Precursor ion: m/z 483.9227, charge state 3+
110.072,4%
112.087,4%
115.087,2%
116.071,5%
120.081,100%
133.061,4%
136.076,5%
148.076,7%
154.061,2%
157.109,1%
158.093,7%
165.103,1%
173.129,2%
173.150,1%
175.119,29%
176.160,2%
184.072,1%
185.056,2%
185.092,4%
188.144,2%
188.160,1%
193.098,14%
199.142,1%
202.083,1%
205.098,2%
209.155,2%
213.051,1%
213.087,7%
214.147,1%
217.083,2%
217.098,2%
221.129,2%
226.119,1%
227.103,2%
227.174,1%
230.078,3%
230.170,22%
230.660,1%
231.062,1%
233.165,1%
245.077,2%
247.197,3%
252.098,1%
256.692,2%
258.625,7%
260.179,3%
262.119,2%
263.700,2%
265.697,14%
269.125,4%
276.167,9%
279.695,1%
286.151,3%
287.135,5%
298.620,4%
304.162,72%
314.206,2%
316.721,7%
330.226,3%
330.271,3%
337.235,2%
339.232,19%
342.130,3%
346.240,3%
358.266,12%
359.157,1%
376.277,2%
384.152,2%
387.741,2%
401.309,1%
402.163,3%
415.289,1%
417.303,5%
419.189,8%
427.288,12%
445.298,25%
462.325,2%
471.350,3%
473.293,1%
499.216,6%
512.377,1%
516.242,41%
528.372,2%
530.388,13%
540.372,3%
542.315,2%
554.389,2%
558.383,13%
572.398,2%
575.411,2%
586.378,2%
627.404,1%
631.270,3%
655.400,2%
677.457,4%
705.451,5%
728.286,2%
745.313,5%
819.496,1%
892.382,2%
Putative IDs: {"K(tmt)SLFNDPDER": "85%", "(tmt)-KSLFNDPDER": "15%"}
Positional isomers that this scan does not fully resolve.
Modifications: a TMT 6/10/11-plex tag on K1
Precursor mass error: +0.0 ppm
Intensity explained: 69%
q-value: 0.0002
Protein match: ATP-dependent RNA helicase p62 (Rm62, P19109)
Species: Drosophila melanogaster
Stretches of unproven order: K1-S2
Peaks accounted for under the best match:
m/z 175.119: y(1)
m/z 304.162: y(2)
m/z 419.189: y(3)
m/z 516.242: y(4)
m/z 258.625: y(4) 2+
m/z 631.270: y(5)
m/z 745.313: y(6)
m/z 892.382: y(7)
m/z 445.298: b(2)
m/z 558.383: b(3)
m/z 279.695: b(3) 2+
m/z 705.451: b(4)
m/z 819.496: b(5)
m/z 157.109: y(1)-H2O
m/z 158.093: y(1)-NH3
m/z 286.151: y(2)-H2O
m/z 287.135: y(2)-NH3
m/z 402.163: y(3)-NH3
m/z 499.216: y(4)-NH3
m/z 728.286: y(6)-NH3
m/z 427.288: b(2)-H2O
m/z 214.147: b(2)-H2O 2+
m/z 540.372: b(3)-H2O
m/z 330.271: a(1)
m/z 417.303: a(2)
m/z 530.388: a(3)
m/z 677.457: a(4)
m/z 185.092: int. DP-CO
m/z 202.083: int. ND-CO
m/z 213.087: int. DP
m/z 217.083: int. DE-CO
m/z 230.078: int. ND
m/z 245.077: int. DE
m/z 262.119: int. FN
m/z 342.130: int. PDE
m/z 112.087: Imm-R-NH3
m/z 120.081: Imm-F
m/z 230.170: cleaved tag

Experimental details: The specimen is from Drosophila melanogaster. Conditions of this sample: extract: iPOND streptavidin pull-down of EdU-labelled nascent chromatin; multiplexed conditions: EdU pulse and thymidine chase replicates. The digest was prepared with trypsin. Fragmentation was carried out by HCD.